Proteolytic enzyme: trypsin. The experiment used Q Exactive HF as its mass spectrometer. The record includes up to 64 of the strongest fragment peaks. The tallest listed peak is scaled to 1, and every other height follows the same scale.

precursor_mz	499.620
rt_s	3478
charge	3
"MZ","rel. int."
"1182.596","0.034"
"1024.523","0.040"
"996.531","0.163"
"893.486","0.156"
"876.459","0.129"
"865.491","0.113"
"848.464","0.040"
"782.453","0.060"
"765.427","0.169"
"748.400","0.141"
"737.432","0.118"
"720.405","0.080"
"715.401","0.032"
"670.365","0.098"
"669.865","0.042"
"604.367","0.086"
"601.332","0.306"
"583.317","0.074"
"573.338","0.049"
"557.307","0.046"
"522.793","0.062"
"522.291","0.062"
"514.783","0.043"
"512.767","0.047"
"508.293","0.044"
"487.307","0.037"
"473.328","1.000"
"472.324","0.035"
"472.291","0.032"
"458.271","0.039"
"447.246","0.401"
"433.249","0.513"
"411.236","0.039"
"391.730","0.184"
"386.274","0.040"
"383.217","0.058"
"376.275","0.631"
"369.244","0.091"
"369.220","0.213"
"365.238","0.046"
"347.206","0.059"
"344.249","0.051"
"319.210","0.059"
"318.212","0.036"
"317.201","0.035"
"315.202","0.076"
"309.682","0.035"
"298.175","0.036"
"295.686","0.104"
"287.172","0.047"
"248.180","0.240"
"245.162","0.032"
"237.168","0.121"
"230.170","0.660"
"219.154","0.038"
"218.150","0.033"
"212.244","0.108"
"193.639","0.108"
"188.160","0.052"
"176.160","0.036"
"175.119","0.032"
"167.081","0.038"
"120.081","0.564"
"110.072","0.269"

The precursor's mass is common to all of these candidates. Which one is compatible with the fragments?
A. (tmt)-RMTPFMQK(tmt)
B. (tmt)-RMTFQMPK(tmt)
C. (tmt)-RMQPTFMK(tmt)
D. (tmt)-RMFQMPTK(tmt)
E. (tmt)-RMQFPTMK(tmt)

Selected: B, (tmt)-RMTFQMPK(tmt).

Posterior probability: 0.99
Marked peaks:
376.275	y1
473.328	y2
237.168	y2^2+
604.367	y3
386.274	b1
193.639	b1^2+
309.682	b3^2+
765.427	b4
383.217	b4^2+
893.486	b5
447.246	b5^2+
1024.523	b6
512.767	b6^2+
715.401	y4-NH3
601.332	b3-NH3
748.400	b4-NH3
876.459	b5-NH3
737.432	a4
865.491	a5
996.531	a6
120.081	imm. F
230.170	whole tag